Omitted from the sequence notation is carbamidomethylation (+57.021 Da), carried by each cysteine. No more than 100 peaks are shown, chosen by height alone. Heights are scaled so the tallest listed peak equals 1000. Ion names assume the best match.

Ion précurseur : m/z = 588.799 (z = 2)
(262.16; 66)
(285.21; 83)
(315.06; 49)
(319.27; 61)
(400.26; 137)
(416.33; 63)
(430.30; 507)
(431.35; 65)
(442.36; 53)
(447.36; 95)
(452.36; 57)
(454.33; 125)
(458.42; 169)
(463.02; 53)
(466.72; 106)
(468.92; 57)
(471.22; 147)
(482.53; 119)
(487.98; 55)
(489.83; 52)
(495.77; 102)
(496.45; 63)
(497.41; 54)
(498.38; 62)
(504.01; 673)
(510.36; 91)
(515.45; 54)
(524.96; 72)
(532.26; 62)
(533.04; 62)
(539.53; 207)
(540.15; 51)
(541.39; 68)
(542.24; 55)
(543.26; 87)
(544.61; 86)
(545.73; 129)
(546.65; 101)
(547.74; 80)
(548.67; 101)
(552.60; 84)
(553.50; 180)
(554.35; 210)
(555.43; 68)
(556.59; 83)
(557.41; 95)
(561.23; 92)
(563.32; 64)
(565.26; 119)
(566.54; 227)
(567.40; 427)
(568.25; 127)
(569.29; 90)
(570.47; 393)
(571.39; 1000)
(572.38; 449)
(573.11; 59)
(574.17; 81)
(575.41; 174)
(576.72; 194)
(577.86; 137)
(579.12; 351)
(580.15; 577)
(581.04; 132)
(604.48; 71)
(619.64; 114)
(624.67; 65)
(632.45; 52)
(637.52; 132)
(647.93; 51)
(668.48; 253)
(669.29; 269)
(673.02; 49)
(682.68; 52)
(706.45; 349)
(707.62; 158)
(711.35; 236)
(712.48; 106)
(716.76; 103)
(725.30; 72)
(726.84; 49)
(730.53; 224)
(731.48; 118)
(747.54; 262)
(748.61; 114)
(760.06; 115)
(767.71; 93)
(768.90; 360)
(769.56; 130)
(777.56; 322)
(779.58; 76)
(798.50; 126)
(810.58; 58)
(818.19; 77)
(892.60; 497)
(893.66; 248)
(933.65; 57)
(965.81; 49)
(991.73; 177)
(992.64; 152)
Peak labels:
* 262.16 = y2
* 430.30 = y4
* 706.45 = y6
* 777.56 = y7
* 892.60 = y8
* 991.73 = y9
* 553.50 = y10++
* 285.21 = b3
* 400.26 = b4
* 471.22 = b5
* 747.54 = b7
* 454.33 = b5-NH3
* 730.53 = b7-NH3
* 580.15 = prec-H2O++
* 431.35 = y4 13C
* 707.62 = y6 13C
* 731.48 = b7-NH3 13C
* 748.61 = b7 13C
* 893.66 = y8 13C
Possible sequences:
  ANVDAIYPADK (99%)
Modifications: none | Calculated monoisotopic mass: 1175.5823 Da | Share of listed intensity explained: 29% | Bond coverage: 7 of 10 | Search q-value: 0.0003 | Neutral mass: 1175.583 Da

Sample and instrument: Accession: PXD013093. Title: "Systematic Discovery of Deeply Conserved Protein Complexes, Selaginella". Source species: Selaginella moellendorffii. Recorded for this sample: run type: fraction series; material: green tissue; extract: native protein extract, size exclusion chromatography; fraction: SEC fraction 30. Cleavage enzyme: trypsin. The instrument used was Orbitrap Fusion Lumos. Low-resolution MS/MS; allow 0.5 m/z on fragment masses.